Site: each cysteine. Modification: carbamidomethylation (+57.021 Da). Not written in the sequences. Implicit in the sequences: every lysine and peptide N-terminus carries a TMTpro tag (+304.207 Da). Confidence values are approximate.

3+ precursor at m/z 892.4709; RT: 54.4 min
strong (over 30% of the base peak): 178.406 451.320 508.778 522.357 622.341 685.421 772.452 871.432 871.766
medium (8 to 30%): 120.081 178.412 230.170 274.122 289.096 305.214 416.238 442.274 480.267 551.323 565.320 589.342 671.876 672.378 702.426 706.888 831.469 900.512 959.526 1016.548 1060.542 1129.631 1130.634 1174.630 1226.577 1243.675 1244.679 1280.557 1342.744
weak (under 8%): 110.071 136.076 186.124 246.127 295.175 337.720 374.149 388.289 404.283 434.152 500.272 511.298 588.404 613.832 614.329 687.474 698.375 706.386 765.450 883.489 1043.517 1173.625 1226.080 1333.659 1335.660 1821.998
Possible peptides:
- HFIEQGINVCLCQSYAK, 99%
PTMs: only the fixed ones; Formula: C106[13C]14H189N27[15N]4O33S2; Monoisotopic mass: 2674.3857 Da; Error: +1.9 ppm; Share of listed intensity explained: 67%; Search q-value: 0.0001; Order not fixed by the main ion series: none
Peak labels:
451.320  y1
522.357  y2
685.421  y3
772.452  y4
900.512  y5
1060.542  y6
1173.625  y7
1333.659  y8
442.274  b1
589.342  b2
295.175  b2^2+
702.426  b3
831.469  b4
416.238  b4^2+
959.526  b5
480.267  b5^2+
1016.548  b6
508.778  b6^2+
1129.631  b7
565.320  b7^2+
1243.675  b8
622.341  b8^2+
1342.744  b9
671.876  b9^2+
883.489  y5-NH3
1043.517  y6-NH3
613.832  b8-NH3^2+
246.127  int CL-CO
274.122  int CL
289.096  int CQ
374.149  int NVC
434.152  int CLC
110.071  H immonium
120.081  F immonium
136.076  Y immonium
305.214  tag ion
614.329  b8-NH3^2+ 13C
672.378  b9^2+ 13C
1130.634  b7 13C
1174.630  y7 13C
1244.679  b8 13C

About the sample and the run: Sample: Homo sapiens. The proteins were cleaved with trypsin. Mass spectrometer: Orbitrap Fusion Lumos. Fragmentation method: HCD.